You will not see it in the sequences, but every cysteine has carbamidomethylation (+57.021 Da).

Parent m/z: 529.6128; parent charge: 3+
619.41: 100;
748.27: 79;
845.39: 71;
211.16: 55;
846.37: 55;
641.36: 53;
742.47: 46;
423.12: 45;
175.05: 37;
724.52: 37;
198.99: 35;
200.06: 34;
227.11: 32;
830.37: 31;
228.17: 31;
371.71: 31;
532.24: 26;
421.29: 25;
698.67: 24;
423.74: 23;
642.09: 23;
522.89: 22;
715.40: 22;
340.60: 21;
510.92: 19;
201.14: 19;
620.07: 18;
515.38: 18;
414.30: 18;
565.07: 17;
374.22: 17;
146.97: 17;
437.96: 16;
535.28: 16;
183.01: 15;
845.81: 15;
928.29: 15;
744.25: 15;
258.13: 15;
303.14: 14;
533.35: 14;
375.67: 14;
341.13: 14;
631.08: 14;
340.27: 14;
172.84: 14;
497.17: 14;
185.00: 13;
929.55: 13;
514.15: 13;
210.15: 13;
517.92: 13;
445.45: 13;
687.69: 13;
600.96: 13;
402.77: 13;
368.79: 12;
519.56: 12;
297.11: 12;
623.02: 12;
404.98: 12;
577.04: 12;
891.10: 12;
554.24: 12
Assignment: ARPSTKTPESSAAQR (prob. 99%)
PTMs: none
Chemical formula: C64H111N23O24
Mass error: -0.4 ppm
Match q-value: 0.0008
From protein: Isoform 3 of Ligand-dependent corepressor (LCOR, Q96JN0-3)
Residues: 1522-1536
Neutral mass: 1585.817 Da
Residues whose order the peaks leave open: A1-K6, S11-A12
Ion assignments: y1 175.05; b2-H2O 210.15; a3 297.11; y2 303.14; b7++ 371.71; y3 374.22; y8++ 423.12; y5 532.24; y6 619.41; b6 641.36; b7 742.47; y7 748.27; y8 845.39

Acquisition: The sample under study is from Homo sapiens. Sample conditions: strain: U2OS; material: cell lysate immunoprecipitate; treatment: neocarzinostatin; time: 2 h; antibody: S2P-RNAPII; extract: immunoprecipitation, on-bead digestion. Proteins were proteolysed with trypsin. Mass spectrometer Orbitrap Fusion Lumos, fragmentation HCD. The fragment scans are low resolution (about ±0.5 m/z).